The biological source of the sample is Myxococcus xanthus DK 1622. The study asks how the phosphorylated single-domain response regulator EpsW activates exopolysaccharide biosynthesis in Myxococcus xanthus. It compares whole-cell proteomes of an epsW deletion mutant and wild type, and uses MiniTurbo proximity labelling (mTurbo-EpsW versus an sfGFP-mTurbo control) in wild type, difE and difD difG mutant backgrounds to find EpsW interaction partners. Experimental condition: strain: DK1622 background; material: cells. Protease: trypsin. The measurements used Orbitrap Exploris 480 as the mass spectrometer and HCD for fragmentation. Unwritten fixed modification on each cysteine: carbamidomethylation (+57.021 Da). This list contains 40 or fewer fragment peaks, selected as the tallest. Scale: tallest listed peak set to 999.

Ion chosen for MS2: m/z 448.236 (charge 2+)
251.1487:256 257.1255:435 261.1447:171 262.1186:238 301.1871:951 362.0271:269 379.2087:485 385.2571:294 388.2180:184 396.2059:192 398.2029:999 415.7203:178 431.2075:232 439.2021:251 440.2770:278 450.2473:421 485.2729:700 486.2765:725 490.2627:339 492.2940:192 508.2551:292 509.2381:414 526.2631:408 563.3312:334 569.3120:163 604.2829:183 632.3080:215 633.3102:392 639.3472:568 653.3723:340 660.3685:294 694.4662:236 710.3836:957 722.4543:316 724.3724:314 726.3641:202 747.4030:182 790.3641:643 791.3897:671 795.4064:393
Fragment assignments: 257.1255 is b3, 261.1447 is y2, 379.2087 is internal IQH, 398.2029 is y3, 450.2473 is internal AIQH, 492.2940 is internal IQHI, 508.2551 is y4-H2O, 509.2381 is y4-NH3, 526.2631 is y4, 639.3472 is y5, 710.3836 is y6
Sequences that fit:
1) NAAIQHIE [0.99]
Mods: none
Chemical formula: C38H62N12O13
Bonds covered: 5 of 7
From protein: Large ribosomal subunit protein bL19 (rplS, Q1D6I1)
Residues: 3-10
Precursor neutral mass: 894.457 Da
Residues the ladder does not order: N1-A2, I7-E8